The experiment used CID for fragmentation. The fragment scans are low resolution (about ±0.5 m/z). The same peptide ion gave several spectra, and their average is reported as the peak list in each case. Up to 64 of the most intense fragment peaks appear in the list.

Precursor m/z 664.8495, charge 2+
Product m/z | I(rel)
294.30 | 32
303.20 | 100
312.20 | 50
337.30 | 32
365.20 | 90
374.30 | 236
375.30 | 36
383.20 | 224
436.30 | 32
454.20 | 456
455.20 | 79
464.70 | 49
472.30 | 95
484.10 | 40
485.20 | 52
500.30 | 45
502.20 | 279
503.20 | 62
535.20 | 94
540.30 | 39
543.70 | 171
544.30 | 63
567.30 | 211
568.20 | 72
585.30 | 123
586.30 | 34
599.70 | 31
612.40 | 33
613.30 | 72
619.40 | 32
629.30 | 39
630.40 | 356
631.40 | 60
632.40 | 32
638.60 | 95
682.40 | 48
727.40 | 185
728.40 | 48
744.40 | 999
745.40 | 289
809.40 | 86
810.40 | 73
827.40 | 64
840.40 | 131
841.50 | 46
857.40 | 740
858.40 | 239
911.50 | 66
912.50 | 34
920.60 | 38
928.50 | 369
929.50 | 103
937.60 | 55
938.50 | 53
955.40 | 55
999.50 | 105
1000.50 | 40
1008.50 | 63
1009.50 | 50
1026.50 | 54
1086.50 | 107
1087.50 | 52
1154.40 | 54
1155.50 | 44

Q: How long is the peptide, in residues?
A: Residues: 12.

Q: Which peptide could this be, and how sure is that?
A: ELSAALNQQAQR
Posterior probability: 99%

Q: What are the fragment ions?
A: y2 at 303.20, y3 at 374.30, y4 at 502.20, y5 at 630.40, y6 at 744.40, y7 at 857.40, y8 at 928.50, y9 at 999.50, y9²⁺ at 500.30, y10 at 1086.50, y10²⁺ at 543.70, b5 at 472.30, b6 at 585.30, b8 at 827.40, b9 at 955.40, b10 at 1026.50, y4-NH3 at 485.20, y5-H2O at 612.40, y5-NH3 at 613.30, y6-NH3 at 727.40, y7-NH3 at 840.40, y8-NH3 at 911.50, b3-H2O at 312.20, b4-H2O at 383.20, b5-H2O at 454.20, b6-H2O at 567.30, b7-NH3 at 682.40, b8-H2O at 809.40, b9-H2O at 937.60, b10-H2O at 1008.50, y3 iso1 at 375.30, b5-H2O iso1 at 455.20, y4 iso1 at 503.20, b6-H2O iso1 at 568.20, b6 iso1 at 586.30, y5 iso1 at 631.40, y6-NH3 iso1 at 728.40, y6 iso1 at 745.40, y7-NH3 iso1 at 841.50, y7 iso1 at 858.40, y8-NH3 iso1 at 912.50, y8 iso1 at 929.50, y9 iso1 at 1000.50, y10 iso1 at 1087.50